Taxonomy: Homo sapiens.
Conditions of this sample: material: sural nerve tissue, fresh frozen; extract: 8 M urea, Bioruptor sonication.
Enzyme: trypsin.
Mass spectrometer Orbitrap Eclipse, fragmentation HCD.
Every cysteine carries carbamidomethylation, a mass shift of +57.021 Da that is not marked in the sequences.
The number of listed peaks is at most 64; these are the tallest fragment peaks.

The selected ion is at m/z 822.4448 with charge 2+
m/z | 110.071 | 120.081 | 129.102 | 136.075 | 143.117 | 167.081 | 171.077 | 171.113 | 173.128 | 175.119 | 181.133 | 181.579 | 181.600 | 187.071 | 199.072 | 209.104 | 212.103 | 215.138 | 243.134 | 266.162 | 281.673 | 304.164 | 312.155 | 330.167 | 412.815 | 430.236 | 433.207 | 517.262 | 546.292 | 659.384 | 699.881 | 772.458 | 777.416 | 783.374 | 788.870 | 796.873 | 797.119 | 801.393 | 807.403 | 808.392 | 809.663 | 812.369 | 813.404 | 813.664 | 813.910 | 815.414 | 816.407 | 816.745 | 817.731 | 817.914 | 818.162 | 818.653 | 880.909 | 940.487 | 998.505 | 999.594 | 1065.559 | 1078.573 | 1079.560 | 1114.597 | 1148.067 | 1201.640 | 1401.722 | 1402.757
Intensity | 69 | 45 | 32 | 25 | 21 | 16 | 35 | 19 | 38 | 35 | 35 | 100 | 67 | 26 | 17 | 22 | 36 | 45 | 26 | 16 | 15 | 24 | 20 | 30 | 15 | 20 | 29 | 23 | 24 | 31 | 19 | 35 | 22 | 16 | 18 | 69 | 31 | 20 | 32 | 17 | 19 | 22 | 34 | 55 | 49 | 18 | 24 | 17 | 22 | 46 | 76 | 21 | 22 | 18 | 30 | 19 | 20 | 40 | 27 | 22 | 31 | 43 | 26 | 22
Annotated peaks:
- y1, 175.119
- y2, 304.164
- y3, 433.207
- y4, 546.292
- y5, 659.384
- y6, 772.458
- y8, 999.594
- y9, 1114.597
- y10, 1201.640
- b2, 243.134
- b3, 330.167
- b3-H2O, 312.155
- a2, 215.138
Sequence: IESLSDQVLLLEER
Match probability: 0.99
Modified residues: none | Chemical formula: C71H122N18O26 | Precursor mass error: -1.7 ppm | Intensity explained: 20% | Source protein: Epidermal growth factor-like protein 8 (EGFL8, Q99944) | Location: 262-275 | Taxon: Homo sapiens | Order taken from the database: I1-E2, Q7-V8